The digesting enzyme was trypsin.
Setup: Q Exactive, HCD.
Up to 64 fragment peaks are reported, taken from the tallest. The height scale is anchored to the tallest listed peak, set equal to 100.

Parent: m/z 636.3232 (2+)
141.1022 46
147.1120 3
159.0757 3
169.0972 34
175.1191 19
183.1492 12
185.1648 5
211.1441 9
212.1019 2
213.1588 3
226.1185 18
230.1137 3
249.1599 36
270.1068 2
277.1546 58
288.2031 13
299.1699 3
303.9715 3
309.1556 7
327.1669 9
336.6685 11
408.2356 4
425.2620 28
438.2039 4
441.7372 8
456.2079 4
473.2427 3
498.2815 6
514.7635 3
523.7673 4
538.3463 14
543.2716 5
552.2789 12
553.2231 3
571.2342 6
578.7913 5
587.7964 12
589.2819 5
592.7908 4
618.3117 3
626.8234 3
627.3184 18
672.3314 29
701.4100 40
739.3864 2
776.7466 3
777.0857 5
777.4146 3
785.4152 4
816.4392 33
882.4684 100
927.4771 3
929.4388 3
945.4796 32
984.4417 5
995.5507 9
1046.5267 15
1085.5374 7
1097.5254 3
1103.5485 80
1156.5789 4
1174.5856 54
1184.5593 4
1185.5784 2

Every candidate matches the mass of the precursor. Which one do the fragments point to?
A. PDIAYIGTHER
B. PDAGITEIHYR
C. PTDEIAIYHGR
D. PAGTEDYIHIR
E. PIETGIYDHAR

Answer: D
A count of matched b and y ions gives 4 for A, 4 for B, 4 for C, 21 for D and 5 for E.

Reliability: 99%
Fragment ions: 175.1191 = y1, 288.2031 = y2, 425.2620 = y3, 538.3463 = y4, 701.4100 = y5, 816.4392 = y6, 945.4796 = y7, 473.2427 = y7 2+, 1046.5267 = y8, 523.7673 = y8 2+, 1103.5485 = y9, 552.2789 = y9 2+, 1174.5856 = y10, 587.7964 = y10 2+, 169.0972 = b2, 226.1185 = b3, 327.1669 = b4, 456.2079 = b5, 571.2342 = b6, 984.4417 = b9, 1097.5254 = b10, 408.2356 = y3-NH3, 927.4771 = y7-H2O, 514.7635 = y8-H2O 2+, 1085.5374 = y9-H2O, 543.2716 = y9-H2O 2+, 1156.5789 = y10-H2O, 578.7913 = y10-H2O 2+, 309.1556 = b4-H2O, 553.2231 = b6-H2O, 141.1022 = a2, 299.1699 = a4, 627.3184 = precursor-H2O 2+, 159.0757 = GT internal, 212.1019 = AGT-H2O internal, 230.1137 = AGT internal, 249.1599 = YI-CO internal, 277.1546 = YI internal